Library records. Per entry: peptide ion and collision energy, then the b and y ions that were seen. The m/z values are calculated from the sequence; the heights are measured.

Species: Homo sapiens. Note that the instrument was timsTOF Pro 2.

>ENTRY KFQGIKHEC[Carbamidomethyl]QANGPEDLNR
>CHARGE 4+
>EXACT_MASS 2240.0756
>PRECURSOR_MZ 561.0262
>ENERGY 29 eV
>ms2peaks
(259.140 0.108) <y4²⁺>, (276.171 0.177) <b2>, (289.162 0.307) <y2>, (372.188 0.606) <y6²⁺>, (402.246 0.442) <y3>
(404.229 0.221) <b3>, (420.248 0.113) <b7²⁺>, (461.251 0.043) <b4>, (484.769 0.234) <b8²⁺>, (517.273 1.000) <y4>
(564.785 0.229) <b9²⁺>, (574.335 0.139) <b5>, (628.814 0.338) <b10²⁺>, (646.315 0.567) <y5>, (664.332 0.113) <b11²⁺>
(721.354 0.229) <b12²⁺>, (743.368 0.160) <y6>, (800.390 0.446) <y7>, (914.433 0.242) <y8>, (968.531 0.056) <b8>

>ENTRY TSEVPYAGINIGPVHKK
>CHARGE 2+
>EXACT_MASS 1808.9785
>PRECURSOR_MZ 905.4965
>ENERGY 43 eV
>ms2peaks
(275.208 0.324) <y2>, (318.130 0.622) <b3>, (412.267 0.729) <y3>, (417.198 0.946) <b4>, (514.251 0.284) <b5>
(608.388 0.567) <y5>, (665.409 0.324) <y6>, (677.314 0.689) <b6>, (748.351 0.297) <b7>, (778.493 0.554) <y7>
(805.373 0.135) <b8>, (892.536 0.176) <y8>, (1062.642 0.554) <y10>, (1133.679 0.149) <y11>, (1145.584 0.338) <b11>
(1296.742 0.311) <y12>, (1299.658 0.324) <b13>, (1393.795 1.000) <y13>, (1398.726 0.135) <b14>, (1535.785 0.149) <b15>

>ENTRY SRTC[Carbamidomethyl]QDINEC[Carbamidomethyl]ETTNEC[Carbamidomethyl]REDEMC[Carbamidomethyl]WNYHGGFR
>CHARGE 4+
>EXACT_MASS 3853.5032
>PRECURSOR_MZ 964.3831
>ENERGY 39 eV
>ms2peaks
(287.148 0.439) <y5²⁺>, (425.701 1.000) <y7²⁺>, (436.230 0.505) <y4>, (488.219 0.956) <b8²⁺>, (552.741 0.637) <b9²⁺>
(573.289 0.802) <y5>, (664.277 0.561) <y10²⁺>, (736.353 0.286) <y6>, (748.304 0.154) <b6>, (975.431 0.549) <b8>
(1008.899 0.220) <y15²⁺>, (1036.475 0.428) <y8>, (1104.474 0.286) <b9>, (1199.968 0.297) <b19²⁺>, (1393.547 0.517) <b11>

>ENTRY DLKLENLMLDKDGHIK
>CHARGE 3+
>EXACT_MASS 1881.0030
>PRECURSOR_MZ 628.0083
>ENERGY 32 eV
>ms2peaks
(260.197 0.670) <y2>, (349.203 0.237) <y6²⁺>, (357.195 0.557) <b6²⁺>, (454.277 0.752) <y4>, (463.259 0.278) <y8²⁺>
(470.297 0.258) <b4>, (528.779 0.557) <y9²⁺>, (569.304 0.443) <y5>, (599.340 0.237) <b5>, (642.342 0.227) <y11²⁺>
(697.399 0.629) <y6>, (706.864 0.557) <y12²⁺>, (713.383 1.000) <b6>, (763.406 0.752) <y13²⁺>, (812.426 0.299) <y7>
(826.467 0.247) <b7>, (827.453 0.237) <y14²⁺>, (868.456 0.278) <b15²⁺>, (925.510 0.392) <y8>, (957.507 0.649) <b8>
(1056.551 0.639) <y9>, (1185.618 0.103) <b10>

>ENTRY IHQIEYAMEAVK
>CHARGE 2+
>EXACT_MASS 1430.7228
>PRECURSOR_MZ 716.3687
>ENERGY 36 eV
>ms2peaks
(251.150 0.560) <b2>, (317.218 1.000) <y3>, (379.209 0.870) <b3>, (446.261 0.330) <y4>, (577.301 0.630) <y5>
(621.336 0.240) <b5>, (648.339 0.390) <y6>, (784.399 0.470) <b6>, (811.402 0.540) <y7>, (855.436 0.900) <b7>
(940.444 0.320) <y8>, (1053.529 0.720) <y9>, (1115.519 0.140) <b9>, (1181.587 0.790) <y10>, (1186.556 0.240) <b10>

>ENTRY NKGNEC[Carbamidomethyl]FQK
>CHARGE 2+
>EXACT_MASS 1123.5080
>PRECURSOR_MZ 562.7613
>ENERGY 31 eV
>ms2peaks
(243.145 0.350) <b2>, (275.171 0.970) <y2>, (422.240 0.540) <y3>, (543.252 0.480) <b5>, (582.270 0.660) <y4>
(703.283 0.110) <b6>, (711.313 0.360) <y5>, (850.351 0.110) <b7>, (882.377 1.000) <y7>

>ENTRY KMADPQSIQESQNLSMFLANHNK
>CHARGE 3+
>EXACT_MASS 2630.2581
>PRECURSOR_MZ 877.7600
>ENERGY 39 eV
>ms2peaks
(379.679 0.622) <b7²⁺>, (446.207 0.728) <b4>, (512.258 0.097) <y4>, (583.295 0.641) <y5>, (671.318 0.214) <b6>
(672.317 0.107) <b12²⁺>, (696.379 0.107) <y6>, (729.338 0.437) <b13²⁺>, (752.372 0.738) <y13²⁺>, (758.350 0.281) <b7>
(785.880 0.427) <b14²⁺>, (816.894 0.670) <y14²⁺>, (843.447 0.281) <y7>, (871.434 0.107) <b8>, (968.451 1.000) <b17²⁺>
(1061.520 0.680) <y9>, (1093.537 0.107) <y19²⁺>, (1151.050 0.447) <y20²⁺>, (1186.062 0.272) <b21²⁺>

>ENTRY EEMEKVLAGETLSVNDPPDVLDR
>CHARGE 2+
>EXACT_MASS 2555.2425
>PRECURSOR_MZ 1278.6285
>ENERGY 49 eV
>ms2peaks
(502.298 1.000) <y4>, (617.325 0.549) <y5>, (647.271 0.941) <b5>, (746.339 0.961) <b6>, (811.431 0.784) <y7>